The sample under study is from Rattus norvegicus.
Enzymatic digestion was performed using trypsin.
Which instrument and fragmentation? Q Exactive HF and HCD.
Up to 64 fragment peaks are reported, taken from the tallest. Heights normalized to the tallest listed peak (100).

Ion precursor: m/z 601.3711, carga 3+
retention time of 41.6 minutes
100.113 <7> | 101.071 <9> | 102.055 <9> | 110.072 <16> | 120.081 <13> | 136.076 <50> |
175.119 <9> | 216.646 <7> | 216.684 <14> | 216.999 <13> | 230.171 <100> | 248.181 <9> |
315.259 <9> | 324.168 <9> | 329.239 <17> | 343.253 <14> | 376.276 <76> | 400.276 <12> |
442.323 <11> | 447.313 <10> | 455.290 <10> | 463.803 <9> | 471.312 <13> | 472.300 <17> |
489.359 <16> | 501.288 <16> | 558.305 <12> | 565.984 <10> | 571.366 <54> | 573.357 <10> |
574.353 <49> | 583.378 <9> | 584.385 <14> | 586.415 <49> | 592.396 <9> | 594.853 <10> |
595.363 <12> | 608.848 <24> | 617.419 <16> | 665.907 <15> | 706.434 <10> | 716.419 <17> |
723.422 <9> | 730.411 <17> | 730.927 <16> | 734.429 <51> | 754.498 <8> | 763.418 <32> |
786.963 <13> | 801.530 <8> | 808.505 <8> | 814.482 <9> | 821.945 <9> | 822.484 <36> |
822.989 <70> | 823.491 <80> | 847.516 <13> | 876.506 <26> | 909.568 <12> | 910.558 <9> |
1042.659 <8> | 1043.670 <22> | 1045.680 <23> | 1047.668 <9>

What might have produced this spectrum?
[TMT6plex]-LEQYLPSRPLK[TMT6plex] (secure)

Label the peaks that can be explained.
101.071 immonium Q, 102.055 immonium E, 136.076 immonium Y, 230.171 whole tag, 315.259 a1, 343.253 b1, 376.276 y1, 455.290 y6-NH3 2+, 463.803 y6 2+, 472.300 b2, 489.359 y2, 586.415 y3, 595.363 parent-H2O 3+, 608.848 b8 2+, 665.907 y9 2+, 763.418 b4, 876.506 b5, 909.568 y6-NH3

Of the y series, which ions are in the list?
y1, y2, y3, y6 and y9.

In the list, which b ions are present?
b1, b2, b4, b5 and b8.

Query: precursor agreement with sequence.
The theoretical value, m/z 601.3695, yields a relative error of +2.6 ppm.

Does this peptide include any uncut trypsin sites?
No missed cleavages.